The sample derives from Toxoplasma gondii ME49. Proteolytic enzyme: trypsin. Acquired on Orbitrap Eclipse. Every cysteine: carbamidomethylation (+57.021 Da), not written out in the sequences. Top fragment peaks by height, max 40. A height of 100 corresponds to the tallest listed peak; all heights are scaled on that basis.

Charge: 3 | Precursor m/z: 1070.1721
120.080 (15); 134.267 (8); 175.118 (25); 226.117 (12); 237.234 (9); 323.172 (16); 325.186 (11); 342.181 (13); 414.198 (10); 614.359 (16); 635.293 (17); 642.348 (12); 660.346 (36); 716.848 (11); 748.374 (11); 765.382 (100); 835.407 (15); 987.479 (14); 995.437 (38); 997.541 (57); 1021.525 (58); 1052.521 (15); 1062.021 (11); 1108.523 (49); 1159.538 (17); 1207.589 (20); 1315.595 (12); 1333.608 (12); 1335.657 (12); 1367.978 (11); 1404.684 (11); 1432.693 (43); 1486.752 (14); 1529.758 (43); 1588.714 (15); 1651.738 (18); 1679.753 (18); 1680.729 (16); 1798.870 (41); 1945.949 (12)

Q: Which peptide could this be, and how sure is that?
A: LRDFQPTEGDSSVSCPPQVLCSLCTAQR (0.90)

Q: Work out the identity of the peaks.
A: 120.080 [imm(F)], 175.118 [y1], 226.117 [internal QP], 323.172 [internal PPQ], 325.186 [internal PQV], 635.293 [y5], 660.346 [b5], 716.848 [b13++], 748.374 [y6], 765.382 [y13++], 835.407 [y7], 987.479 [b8], 995.437 [y8], 1108.523 [y9], 1159.538 [b10], 1207.589 [y10], 1315.595 [b12-H2O], 1333.608 [b12], 1335.657 [y11], 1404.684 [a13], 1432.693 [b13], 1529.758 [y13], 1651.738 [a15], 1679.753 [b15]